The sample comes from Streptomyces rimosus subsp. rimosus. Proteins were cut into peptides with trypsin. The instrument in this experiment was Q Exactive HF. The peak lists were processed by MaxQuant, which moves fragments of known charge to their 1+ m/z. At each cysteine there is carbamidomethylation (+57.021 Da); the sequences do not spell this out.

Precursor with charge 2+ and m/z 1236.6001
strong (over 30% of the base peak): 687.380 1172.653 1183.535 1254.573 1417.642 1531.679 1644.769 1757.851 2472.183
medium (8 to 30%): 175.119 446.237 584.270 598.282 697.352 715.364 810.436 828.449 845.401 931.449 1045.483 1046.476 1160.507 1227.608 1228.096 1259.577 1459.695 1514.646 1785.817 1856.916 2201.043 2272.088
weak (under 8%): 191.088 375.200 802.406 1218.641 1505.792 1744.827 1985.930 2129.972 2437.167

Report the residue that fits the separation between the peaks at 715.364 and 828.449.
Subtraction gives 113.085, which matches the residue mass of leucine or isoleucine (L/I) (113.084).

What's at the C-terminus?
R (arginine).

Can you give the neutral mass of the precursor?
Computed: 2471.186 Da. Method: (m/z − 1.00728) × 2.

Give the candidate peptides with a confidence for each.
1. LSAAGSEVLLNYAHDEDGALAAER, 0.99

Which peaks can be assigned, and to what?
175.119 = y_1, 375.200 = y_3, 446.237 = y_4, 687.380 = y_7, 802.406 = y_8, 931.449 = y_9, 1046.476 = y_10, 1183.535 = y_11, 1254.573 = y_12, 1417.642 = y_13, 1531.679 = y_14, 1644.769 = y_15, 1757.851 = y_16, 1856.916 = y_17, 2201.043 = y_21, 2272.088 = y_22, 715.364 = b_8, 828.449 = b_9, 1218.641 = b_12, 1785.817 = b_17, 1514.646 = y_14-NH3, 598.282 = b_7-H2O, 697.352 = b_8-H2O, 810.436 = b_9-H2O, 1227.608 = parent-H2O(2+), 1228.096 = parent-NH3(2+)

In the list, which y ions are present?
y1, y3, y4, y7, y8, y9, y10, y11, y12, y13, y14, y15, y16, y17, y21 and y22.

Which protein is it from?
Enoyl-[acyl-carrier-protein] reductase (NADPH) FabL (fabL1, A0ABY3YTR7), residues 32 to 55.

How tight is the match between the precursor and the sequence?
The m/z calculates to 1236.6037, so the error is -2.9 ppm.

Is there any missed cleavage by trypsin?
Missed sites: 0.